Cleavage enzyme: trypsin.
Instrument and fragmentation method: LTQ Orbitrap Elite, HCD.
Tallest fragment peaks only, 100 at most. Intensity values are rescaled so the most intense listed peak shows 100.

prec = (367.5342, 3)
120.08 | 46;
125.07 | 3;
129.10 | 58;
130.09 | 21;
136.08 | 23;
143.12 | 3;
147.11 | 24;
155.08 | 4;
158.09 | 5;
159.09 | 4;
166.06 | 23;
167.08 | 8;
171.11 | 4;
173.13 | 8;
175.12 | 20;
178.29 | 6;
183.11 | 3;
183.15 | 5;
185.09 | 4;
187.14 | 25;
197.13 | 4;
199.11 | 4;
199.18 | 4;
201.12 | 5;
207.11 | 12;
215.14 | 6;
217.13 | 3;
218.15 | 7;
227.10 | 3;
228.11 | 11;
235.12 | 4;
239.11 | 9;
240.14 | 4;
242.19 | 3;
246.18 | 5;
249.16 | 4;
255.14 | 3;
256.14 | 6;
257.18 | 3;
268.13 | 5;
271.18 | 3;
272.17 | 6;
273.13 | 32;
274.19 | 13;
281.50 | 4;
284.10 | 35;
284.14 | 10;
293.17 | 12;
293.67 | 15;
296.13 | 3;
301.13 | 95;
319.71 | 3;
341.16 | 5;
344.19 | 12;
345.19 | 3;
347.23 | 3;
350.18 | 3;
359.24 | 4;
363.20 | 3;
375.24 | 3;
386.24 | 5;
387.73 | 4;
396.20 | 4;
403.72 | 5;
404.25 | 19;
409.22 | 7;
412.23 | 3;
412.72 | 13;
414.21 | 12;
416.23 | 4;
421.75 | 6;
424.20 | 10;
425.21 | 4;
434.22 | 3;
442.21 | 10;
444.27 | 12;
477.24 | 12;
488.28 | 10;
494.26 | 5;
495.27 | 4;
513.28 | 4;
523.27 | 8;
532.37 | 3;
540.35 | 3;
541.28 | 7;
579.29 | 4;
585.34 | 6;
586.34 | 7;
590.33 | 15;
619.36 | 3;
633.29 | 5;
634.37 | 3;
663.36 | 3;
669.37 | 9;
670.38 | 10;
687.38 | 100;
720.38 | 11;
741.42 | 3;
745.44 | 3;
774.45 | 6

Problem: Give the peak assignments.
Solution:
| m/z | ion |
|---|---|
| 147.11 | y1 |
| 246.18 | y2 |
| 347.23 | y3 |
| 404.25 | y4 |
| 590.33 | y5 |
| 687.38 | y6 |
| 344.19 | y6^2+ |
| 412.72 | y7^2+ |
| 494.26 | y8^2+ |
| 414.21 | b3 |
| 129.10 | y1-H2O |
| 130.09 | y1-NH3 |
| 386.24 | y4-H2O |
| 669.37 | y6-H2O |
| 403.72 | y7-H2O^2+ |
| 396.20 | b3-H2O |
| 249.16 | a2 |
| 341.16 | int PWG |
| 442.21 | int PWGT |
| 541.28 | int PWGTV |
| 136.08 | imm(Y) |
| 159.09 | imm(W) |

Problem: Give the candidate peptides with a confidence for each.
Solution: IYHPWGTVK, near certain, 99%